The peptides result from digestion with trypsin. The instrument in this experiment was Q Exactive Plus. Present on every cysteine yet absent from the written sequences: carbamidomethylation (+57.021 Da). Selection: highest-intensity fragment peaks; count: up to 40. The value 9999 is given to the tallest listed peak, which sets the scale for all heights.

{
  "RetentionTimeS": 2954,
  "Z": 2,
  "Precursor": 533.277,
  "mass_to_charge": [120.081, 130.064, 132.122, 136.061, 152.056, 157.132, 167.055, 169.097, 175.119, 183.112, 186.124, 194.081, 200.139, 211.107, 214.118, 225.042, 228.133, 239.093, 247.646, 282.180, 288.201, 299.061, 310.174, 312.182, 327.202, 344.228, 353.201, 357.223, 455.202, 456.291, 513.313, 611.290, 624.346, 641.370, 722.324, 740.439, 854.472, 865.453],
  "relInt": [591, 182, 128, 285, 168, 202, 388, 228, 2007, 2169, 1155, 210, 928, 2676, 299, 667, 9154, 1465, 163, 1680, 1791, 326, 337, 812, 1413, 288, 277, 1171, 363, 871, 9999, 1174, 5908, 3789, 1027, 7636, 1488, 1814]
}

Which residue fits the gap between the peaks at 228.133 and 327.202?
The distance between the peaks is 99.069, which fits the residue mass of valine (V), 99.068.

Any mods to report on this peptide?
Yep: phosphorylation on S7.

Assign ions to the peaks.
175.12 = y1 +R | 288.20 = y2 +L | 455.20 = y3 +S(ph) | 611.29 = y5 +GV | 228.13 = b2 +LN | 327.20 = b3 +V | 357.22 = y3-H3PO4 | 456.29 = y4-H3PO4 | 513.31 = y5-H3PO4 | 641.37 = y6-H3PO4 | 722.32 = y6-NH3 | 740.44 = y7-H3PO4 | 211.11 = b2-NH3 | 310.17 = b3-NH3 | 200.14 = a2 | 186.12 = internal NV-CO | 214.12 = internal NV

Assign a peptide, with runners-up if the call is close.
LNVQGVS(ph)LR
ID confidence: 0.99
Competing matches: none close

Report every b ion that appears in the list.
b2 and b3.

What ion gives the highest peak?
m/z 513.313: y5-H3PO4, the last 5 residues (GVSLR), charge 1+ after loss of phosphoric acid.

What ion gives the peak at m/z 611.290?
m/z 611.290 is y5: the last 5 residues (GVSLR), charge 1+.

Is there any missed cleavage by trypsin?
Zero.